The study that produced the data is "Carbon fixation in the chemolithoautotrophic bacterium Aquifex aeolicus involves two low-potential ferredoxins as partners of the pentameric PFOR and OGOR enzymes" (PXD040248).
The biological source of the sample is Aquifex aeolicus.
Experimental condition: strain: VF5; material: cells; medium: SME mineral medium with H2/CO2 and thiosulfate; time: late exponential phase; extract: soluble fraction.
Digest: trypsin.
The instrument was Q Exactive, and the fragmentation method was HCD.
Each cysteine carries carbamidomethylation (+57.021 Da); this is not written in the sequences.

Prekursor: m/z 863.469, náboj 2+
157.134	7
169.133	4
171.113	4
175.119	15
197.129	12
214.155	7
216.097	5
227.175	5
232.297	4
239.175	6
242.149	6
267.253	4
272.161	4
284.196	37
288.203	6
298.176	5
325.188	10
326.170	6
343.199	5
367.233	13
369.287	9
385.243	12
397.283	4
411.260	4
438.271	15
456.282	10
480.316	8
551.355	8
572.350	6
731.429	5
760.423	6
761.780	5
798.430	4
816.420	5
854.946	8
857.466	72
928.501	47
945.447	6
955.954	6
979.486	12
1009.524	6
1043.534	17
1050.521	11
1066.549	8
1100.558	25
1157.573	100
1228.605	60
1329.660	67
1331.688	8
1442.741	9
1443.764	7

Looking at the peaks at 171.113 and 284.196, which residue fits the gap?
The distance between the peaks is 113.083, which fits the residue mass of leucine or isoleucine (L/I), 113.084.

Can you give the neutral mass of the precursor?
It comes to 1724.923 Da, via (m/z − 1.00728) × 2.

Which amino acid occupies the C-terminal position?
Arginine, symbol R.

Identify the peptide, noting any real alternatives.
IGILTAGGDAPGMNAVIR
Assignment confidence: 0.99

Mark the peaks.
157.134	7 ?
169.133	4 ?
171.113	4 b2
175.119	15 y1
197.129	12 ?
214.155	7 ?
216.097	5 ?
227.175	5 int(IL)
232.297	4 ?
239.175	6 ?
242.149	6 ?
267.253	4 ?
272.161	4 ?
284.196	37 b3
288.203	6 y2
298.176	5 ?
325.188	10 ?
326.170	6 ?
343.199	5 int(LTAG)
367.233	13 ?
369.287	9 a4
385.243	12 int(GILT)
397.283	4 b4
411.260	4 ?
438.271	15 ?
456.282	10 ?
480.316	8 b5-H2O
551.355	8 b6-H2O
572.350	6 y5
731.429	5 ?
760.423	6 y7
761.780	5 ?
798.430	4 b9
816.420	5 ?
854.946	8 prec-NH3^2+
857.466	72 y8
928.501	47 y9
945.447	6 ?
955.954	6 ?
979.486	12 ?
1009.524	6 ?
1043.534	17 y10
1050.521	11 ?
1066.549	8 ?
1100.558	25 y11
1157.573	100 y12
1228.605	60 y13
1329.660	67 y14
1331.688	8 ?
1442.741	9 y15
1443.764	7 ?

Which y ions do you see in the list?
y1, y2, y5, y7, y8, y9, y10, y11, y12, y13, y14 and y15.